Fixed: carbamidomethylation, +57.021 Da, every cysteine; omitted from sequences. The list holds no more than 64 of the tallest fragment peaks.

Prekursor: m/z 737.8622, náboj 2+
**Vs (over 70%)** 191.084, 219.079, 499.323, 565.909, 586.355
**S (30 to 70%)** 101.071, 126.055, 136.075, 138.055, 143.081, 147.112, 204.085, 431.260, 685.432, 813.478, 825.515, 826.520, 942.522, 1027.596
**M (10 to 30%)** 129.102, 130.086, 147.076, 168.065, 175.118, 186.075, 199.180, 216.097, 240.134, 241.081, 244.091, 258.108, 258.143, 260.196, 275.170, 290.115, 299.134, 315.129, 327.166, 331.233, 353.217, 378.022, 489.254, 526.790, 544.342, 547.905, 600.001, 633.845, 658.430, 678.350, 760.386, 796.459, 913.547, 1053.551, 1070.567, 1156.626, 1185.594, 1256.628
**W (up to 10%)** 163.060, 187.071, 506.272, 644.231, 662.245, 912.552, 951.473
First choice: SMADQEQVSPAAIK
Probability: 99%
Modifications: none; Elemental formula: C61H103N17O23S; Theoretical neutral mass: 1473.7133 Da; Mass error: -2.4 ppm; Protein match: Pyrroline-5-carboxylate reductase 1, mitochondrial (PYCR1, P32322); Position in protein: 270-283; Organism: Homo sapiens; Observed mass: 1473.710 Da
Peak identities:
147.112,y1
260.196,y2
331.233,y3
499.323,y5
586.355,y6
813.478,y8
942.522,y9
1070.567,y10
1185.594,y11
1256.628,y12
219.079,b2
290.115,b3
662.245,b6
129.102,y1-H2O
130.086,y1-NH3
796.459,y8-NH3
1053.551,y10-NH3
526.790,y10-H2O 2+
644.231,b6-H2O
191.084,a2
143.081,internal AA
187.071,internal AD
216.097,internal DQ-CO
240.134,internal PAA
244.091,internal DQ
258.108,internal QE
315.129,internal ADQ
327.166,internal SPAA
353.217,internal PAAI
101.071,Q immonium

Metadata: This sample is of Homo sapiens origin. Sample details: material: colorectal tissue, microdissected cells (FFPE); clinical group: cancer. Fragmentation = HCD.